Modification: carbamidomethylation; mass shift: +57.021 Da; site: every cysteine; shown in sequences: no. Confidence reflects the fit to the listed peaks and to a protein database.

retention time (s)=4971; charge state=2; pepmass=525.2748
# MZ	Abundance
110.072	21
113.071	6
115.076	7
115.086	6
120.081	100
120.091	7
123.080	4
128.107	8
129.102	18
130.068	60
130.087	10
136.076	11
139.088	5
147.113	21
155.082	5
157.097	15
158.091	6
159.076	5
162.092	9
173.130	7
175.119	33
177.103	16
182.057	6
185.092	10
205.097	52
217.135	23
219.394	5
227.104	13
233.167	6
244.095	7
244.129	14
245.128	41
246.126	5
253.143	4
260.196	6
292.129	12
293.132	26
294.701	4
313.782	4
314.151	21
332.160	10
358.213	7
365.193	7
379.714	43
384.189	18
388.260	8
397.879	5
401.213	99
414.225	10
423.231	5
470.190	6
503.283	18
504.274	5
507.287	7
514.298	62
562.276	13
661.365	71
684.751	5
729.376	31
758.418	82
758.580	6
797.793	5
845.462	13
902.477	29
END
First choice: FGSPFIPER
Chance of being right: 99%
PTMs: none | Formula: C50H72N12O13 | Precursor mass error: +0.8 ppm | Matched intensity: 66% | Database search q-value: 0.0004 | Precursor neutral mass: 1048.535 Da
Explained peaks: 175.119: y1+ | 401.213: y3+ | 514.298: y4+ | 661.365: y5+ | 758.418: y6+ | 379.714: y6++ | 845.462: y7+ | 423.231: y7++ | 902.477: y8+ | 205.097: b2+ | 292.129: b3+ | 158.091: y1-NH3+ | 384.189: y3-NH3+ | 414.225: y7-H2O++ | 177.103: a2+ | 157.097: internal SP-CO | 185.092: internal SP | 217.135: internal PF-CO | 227.104: internal PE | 245.128: internal PF | 314.151: internal SPF-H2O | 332.160: internal SPF | 358.213: internal PFI | 120.081: F immonium

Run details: Enzymatic digestion was performed using trypsin. How were the ions fragmented? By HCD.